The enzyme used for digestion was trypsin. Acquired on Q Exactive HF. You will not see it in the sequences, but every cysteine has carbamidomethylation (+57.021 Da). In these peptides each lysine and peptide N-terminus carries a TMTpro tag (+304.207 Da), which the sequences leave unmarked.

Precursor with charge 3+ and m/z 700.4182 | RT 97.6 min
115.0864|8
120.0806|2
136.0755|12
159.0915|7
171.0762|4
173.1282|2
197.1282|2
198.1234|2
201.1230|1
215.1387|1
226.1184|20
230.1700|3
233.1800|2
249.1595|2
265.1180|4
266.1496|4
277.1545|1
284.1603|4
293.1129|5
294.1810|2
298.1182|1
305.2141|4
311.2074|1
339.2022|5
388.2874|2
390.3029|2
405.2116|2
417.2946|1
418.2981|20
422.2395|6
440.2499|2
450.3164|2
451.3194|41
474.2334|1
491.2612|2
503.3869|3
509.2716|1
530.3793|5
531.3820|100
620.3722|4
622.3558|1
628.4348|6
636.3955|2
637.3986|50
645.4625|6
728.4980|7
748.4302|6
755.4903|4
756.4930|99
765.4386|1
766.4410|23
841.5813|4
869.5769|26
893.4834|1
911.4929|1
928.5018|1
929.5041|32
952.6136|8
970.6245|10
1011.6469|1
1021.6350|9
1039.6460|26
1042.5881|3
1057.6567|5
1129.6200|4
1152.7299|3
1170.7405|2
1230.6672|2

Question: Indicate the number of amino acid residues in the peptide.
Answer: A total of 12 residues.

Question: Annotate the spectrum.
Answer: y1 +K at 451.3194, y2 +W at 637.3986, y3 +E at 766.4410, y4 +Y at 929.5041, y5 +I at 1042.5881, y6 +S at 1129.6200, y7 +T at 1230.6672, b1 +L at 418.2981, b2 +I at 531.3820, b3 +P at 628.4348, b4 +Q at 756.4930, b5 +I at 869.5769, b6 +T at 970.6245, b7 +S at 1057.6567, b8 +I at 1170.7405, y2-NH3 at 620.3722, y3-H2O at 748.4302, y4-H2O at 911.4929, b6-H2O at 952.6136, b7-H2O at 1039.6460, b8-H2O at 1152.7299, a1 at 390.3029, a2 at 503.3869, a4 at 728.4980, a5 at 841.5813, internal SI-CO at 173.1282, internal IT-H2O at 197.1282, internal PQ-CO at 198.1234, internal SI at 201.1230, internal IT at 215.1387, internal PQ at 226.1184, internal IY-CO at 249.1595, internal YE-CO at 265.1180, internal IY at 277.1545, internal YE at 293.1129, internal IPQ at 339.2022, internal PQIT at 440.2499, Imm-Y at 136.0755, Imm-W at 159.0915, tag ion at 305.2141

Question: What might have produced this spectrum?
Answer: LIPQITSIYEWK
Conf.: 99%